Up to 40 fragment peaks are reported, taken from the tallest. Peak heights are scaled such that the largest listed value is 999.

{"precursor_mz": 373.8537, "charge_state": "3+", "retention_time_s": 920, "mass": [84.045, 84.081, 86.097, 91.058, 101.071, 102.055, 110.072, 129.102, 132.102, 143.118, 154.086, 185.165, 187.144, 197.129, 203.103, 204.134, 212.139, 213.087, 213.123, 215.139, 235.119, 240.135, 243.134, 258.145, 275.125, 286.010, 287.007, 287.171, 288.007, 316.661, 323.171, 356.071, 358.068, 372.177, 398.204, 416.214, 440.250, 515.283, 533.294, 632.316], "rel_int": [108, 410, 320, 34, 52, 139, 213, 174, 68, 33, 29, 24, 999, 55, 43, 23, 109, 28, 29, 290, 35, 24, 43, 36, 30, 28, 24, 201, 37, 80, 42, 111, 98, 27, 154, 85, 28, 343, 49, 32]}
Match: KETEPHHEL
How sure: 99%
Lower-ranked matches: none close
Modified residues: none; Mass error: +3.2 ppm; Matched intensity: 35%; Cleavages seen: 4 of 8; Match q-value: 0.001; From protein: Mitogen-activated protein kinase kinase kinase kinase 3 (MAP4K3, Q8IVH8)
Peak identities: 84.045 [immonium E-H2O], 84.081 [immonium K-NH3], 86.097 [immonium L/I], 102.055 [immonium E], 110.072 [immonium H], 132.102 [y1], 240.135 [b2-H2O], 243.134 [y2-H2O], 258.145 [b2], 316.661 [y5^2+], 372.177 [y6-H2O^2+], 398.204 [y3], 632.316 [y5]

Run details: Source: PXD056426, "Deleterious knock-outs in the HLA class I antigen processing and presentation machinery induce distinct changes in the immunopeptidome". Sample source (organism): Homo sapiens. The study examines how knocking out single genes of the HLA class I antigen processing and presentation machinery (B2M, TAP1, TAP2, TAPBP, IRF2, PDIA3, ERAP1, GANAB, SPPL3, CANX, CALR) in isogenic HAP1 cells changes the presented immunopeptidome compared with wild type cells. Three biological replicates per clone were immunoprecipitated for HLA-I peptides and measured by DDA and DIA, alongside shotgun proteomics. Conditions of this sample: strain: HAP1; material: cultured cells; extract: HLA class I immunopeptides (W6/32 immunoprecipitation). The peptides were not produced by a protease digestion step. How were the spectra acquired? On Q Exactive HF, using HCD.